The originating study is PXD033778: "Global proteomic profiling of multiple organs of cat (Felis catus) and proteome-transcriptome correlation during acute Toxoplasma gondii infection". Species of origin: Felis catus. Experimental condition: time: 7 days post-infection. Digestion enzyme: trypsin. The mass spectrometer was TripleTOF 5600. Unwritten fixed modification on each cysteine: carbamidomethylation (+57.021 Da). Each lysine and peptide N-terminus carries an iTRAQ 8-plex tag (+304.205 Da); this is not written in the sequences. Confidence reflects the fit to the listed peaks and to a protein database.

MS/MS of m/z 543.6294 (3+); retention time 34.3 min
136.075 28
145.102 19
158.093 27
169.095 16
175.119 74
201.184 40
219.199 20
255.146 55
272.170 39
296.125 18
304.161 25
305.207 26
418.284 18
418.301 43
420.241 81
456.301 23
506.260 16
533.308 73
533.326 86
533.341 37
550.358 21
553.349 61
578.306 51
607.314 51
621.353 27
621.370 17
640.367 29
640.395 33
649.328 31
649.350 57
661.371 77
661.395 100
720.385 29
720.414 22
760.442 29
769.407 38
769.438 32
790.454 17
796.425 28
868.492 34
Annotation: [(175.12, "y1"), (304.16, "y2"), (506.26, "y4"), (607.31, "y5"), (720.39, "y6"), (420.24, "b1"), (578.31, "b3"), (649.35, "b4"), (796.43, "b5"), (158.09, "y1-17"), (621.35, "a4")]
Peptide: DTGAFLLTTTER (confidence 0.99)
Chemical formula: C64[13C]7H117N18[15N]O24
Cleavages seen: 9 of 11
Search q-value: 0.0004
Protein: Docking protein 3 (DOK3, A0ABI7Y662)
Organism: Felis catus
Residues the ladder does not order: T2-G3